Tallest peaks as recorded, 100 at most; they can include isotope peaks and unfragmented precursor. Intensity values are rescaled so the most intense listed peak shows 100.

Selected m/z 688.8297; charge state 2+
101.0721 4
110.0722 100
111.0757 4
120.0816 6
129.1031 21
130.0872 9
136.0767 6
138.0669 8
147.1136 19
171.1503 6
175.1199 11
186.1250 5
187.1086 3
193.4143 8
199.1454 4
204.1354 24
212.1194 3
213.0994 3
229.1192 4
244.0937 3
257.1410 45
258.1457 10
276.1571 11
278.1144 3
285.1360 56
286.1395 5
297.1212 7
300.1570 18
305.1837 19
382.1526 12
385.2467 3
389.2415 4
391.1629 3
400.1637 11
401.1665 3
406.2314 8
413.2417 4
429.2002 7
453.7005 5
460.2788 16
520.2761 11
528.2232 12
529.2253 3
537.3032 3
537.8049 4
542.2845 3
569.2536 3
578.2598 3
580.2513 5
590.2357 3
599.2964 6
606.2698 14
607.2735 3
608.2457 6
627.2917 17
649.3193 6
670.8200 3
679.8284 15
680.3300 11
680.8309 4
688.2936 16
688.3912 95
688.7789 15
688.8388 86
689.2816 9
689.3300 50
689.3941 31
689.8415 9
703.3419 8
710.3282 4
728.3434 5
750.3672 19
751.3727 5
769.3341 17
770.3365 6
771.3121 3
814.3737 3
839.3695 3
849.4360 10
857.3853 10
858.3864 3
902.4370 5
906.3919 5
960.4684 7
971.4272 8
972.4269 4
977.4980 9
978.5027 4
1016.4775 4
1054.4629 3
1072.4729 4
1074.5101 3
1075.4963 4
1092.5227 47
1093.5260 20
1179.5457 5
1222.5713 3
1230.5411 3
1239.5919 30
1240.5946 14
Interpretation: HFDQVTENTTGK, probability 0.99
Molecular formula: C58H89N17O22
From protein: Serpin B3 (SERPINB3, P29508)
Location: 58-69
Ions assigned: Q immonium 101.0721, H immonium 110.0722, H immonium isotope 111.0757, F immonium 120.0816, y_1-18 129.1031, y_1-17 130.0872, y_1 147.1136, y_2-18 186.1250, y_2-17 187.1086, y_2 204.1354, int(DQ) 244.0937, a_2 257.1410, a_2 isotope 258.1457, b_2 285.1360, b_2 isotope 286.1395, y_3 305.1837, b_3-18 382.1526, int(FDQ) 391.1629, b_3 400.1637, b_3 isotope 401.1665, y_4 406.2314, b_7(2+) 429.2002, y_5 520.2761, b_4 528.2232, b_4 isotope 529.2253, b_10-18(2+) 578.2598, a_5 599.2964, b_5 627.2917, y_6 649.3193, parent-18(2+) 679.8284, parent-18(2+) isotope 680.3300, parent-18(2+) 2nd isotope 680.8309, b_6-18 710.3282, b_6 728.3434, y_7 750.3672, y_7 isotope 751.3727, b_7-18 839.3695, y_8 849.4360, b_7 857.3853, b_7 isotope 858.3864, y_9-17 960.4684, b_8 971.4272, b_8 isotope 972.4269, y_9 977.4980, y_9 isotope 978.5027, b_9-18 1054.4629, b_9 1072.4729, y_10-18 1074.5101, y_10-17 1075.4963, y_10 1092.5227, y_10 isotope 1093.5260, y_11-17 1222.5713, b_11 1230.5411, y_11 1239.5919, y_11 isotope 1240.5946

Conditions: Sample source (organism): Homo sapiens. Sample conditions: material: saliva; clinical group: healthy. Fragmentation method: HCD.